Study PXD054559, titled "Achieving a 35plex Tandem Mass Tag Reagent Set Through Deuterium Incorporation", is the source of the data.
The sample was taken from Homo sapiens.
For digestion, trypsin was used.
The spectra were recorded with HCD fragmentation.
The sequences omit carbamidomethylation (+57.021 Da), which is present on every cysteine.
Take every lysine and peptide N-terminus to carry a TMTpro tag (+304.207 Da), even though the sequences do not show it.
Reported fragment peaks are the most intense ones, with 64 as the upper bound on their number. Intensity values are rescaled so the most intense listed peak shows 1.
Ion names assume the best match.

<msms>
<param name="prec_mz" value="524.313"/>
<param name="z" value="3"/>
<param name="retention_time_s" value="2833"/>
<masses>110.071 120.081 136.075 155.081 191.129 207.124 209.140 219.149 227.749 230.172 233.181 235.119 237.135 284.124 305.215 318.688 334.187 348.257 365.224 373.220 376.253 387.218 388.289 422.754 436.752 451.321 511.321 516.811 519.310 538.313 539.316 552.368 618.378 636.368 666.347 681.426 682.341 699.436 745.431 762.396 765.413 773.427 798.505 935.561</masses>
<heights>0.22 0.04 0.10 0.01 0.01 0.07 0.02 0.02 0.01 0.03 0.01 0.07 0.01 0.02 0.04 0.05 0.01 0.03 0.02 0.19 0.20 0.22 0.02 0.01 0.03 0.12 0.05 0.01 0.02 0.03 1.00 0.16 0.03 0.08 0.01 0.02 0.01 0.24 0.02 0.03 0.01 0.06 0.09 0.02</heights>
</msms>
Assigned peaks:
110.071  Imm-H
120.081  Imm-F
136.075  Imm-Y
207.124  int. PH-CO
209.140  int. HV-CO
235.119  int. PH
237.135  int. HV
305.215  whole tag
334.187  int. PHV
348.257  a1
376.253  b1
387.218  b4²⁺
436.752  b5²⁺
451.321  y1
511.321  a2
516.811  y6²⁺
539.316  b2
552.368  y2
636.368  b3
681.426  y3-H2O
699.436  y3
745.431  a4
773.427  b4
798.505  y4
935.561  y5
Match: AYPHVFTK (high, 99%)
Mods: only the fixed ones
Organism: Homo sapiens
Precursor neutral mass: 1569.917 Da
Stretches of unproven order: none